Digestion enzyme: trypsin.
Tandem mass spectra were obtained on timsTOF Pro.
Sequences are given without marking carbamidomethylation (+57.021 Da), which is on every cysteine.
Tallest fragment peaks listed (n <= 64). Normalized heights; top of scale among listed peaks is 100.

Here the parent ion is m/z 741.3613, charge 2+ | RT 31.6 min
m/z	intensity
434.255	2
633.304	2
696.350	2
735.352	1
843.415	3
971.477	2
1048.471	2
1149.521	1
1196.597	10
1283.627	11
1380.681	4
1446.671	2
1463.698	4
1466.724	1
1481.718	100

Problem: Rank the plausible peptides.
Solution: TPSPQQFFDTVSK
Confidence in the match: 0.99

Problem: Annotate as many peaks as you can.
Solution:
434.255  y4+
696.350  y6+
843.415  y7+
971.477  y8+
1196.597  y10+
1283.627  y11+
1380.681  y12+
1048.471  b9+
1149.521  b10+
633.304  y11-H2O++
1481.718  p+

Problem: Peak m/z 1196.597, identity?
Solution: The signal at m/z 1196.597 corresponds to y10+, namely the last 10 residues (PQQFFDTVSK), charge 1+.

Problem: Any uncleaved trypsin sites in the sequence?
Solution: It has none.

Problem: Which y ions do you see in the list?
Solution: y4, y6, y7, y8, y10, y11 and y12.

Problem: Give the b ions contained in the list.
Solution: b9 and b10.